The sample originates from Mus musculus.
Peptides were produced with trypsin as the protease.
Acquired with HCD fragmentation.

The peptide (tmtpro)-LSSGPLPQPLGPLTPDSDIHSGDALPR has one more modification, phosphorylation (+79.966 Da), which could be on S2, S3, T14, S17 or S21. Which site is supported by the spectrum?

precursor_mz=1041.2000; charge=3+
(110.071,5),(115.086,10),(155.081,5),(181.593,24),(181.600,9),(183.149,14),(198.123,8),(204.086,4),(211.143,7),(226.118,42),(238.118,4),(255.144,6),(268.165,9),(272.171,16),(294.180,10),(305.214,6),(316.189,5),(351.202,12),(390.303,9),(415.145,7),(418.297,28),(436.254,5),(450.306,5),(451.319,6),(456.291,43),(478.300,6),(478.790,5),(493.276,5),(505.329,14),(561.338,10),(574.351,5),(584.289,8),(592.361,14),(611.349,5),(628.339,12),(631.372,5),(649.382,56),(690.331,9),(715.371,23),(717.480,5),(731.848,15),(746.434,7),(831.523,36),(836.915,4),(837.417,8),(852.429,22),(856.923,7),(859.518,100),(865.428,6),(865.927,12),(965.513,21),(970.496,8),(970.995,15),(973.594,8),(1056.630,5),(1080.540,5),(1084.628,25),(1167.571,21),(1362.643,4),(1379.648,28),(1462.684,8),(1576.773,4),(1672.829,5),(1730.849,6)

The modification lies on T14, hence (tmtpro)-LSSGPLPQPLGPLT(ph)PDSDIHSGDALPR. Judged by y13++ at 690.331, y11 at 1167.571 and y13 at 1379.648, the fit is to T14 and not to S17. Putting the modification on T14 matches y7 at 715.371, y8 at 852.429 and y13 at 1379.648; putting it on S21 does not. The observation of b4 at 649.382, b6 at 859.518 and b8 at 1084.628 is consistent with T14 and inconsistent with S3.

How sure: firm
Interpreted peaks: imm(H) = 110.07, int GP = 155.08, int PL-CO = 183.15, int PQ-CO = 198.12, int PL = 211.14, int PQ = 226.12, y2-NH3 = 255.14, int GPL = 268.17, y2 = 272.17, intact tag = 305.21, a1 = 390.30, int PDSD = 415.15, b1 = 418.30, int PLPQ = 436.25, y4 = 456.29, int PLGPL = 478.30, int PQPLG = 493.28, b2 = 505.33, b3-H2O = 574.35, y11++ = 584.29, b3 = 592.36, y6 = 628.34, b4-H2O = 631.37, b4 = 649.38, y13++ = 690.33, y7 = 715.37, y14-H3PO4++ = 731.85, b5 = 746.43, a6 = 831.52, y16-H3PO4++ = 836.92, y8 = 852.43, b6 = 859.52, y17-H3PO4++ = 865.43, y17-H3PO4++ isotope = 865.93, y9 = 965.51, y19-H3PO4++ = 970.50, y19-H3PO4++ isotope = 971.00, a8 = 1056.63, y10 = 1080.54, b8 = 1084.63, y11 = 1167.57, y13 = 1379.65, y14-H3PO4 = 1462.68, y16-H3PO4 = 1672.83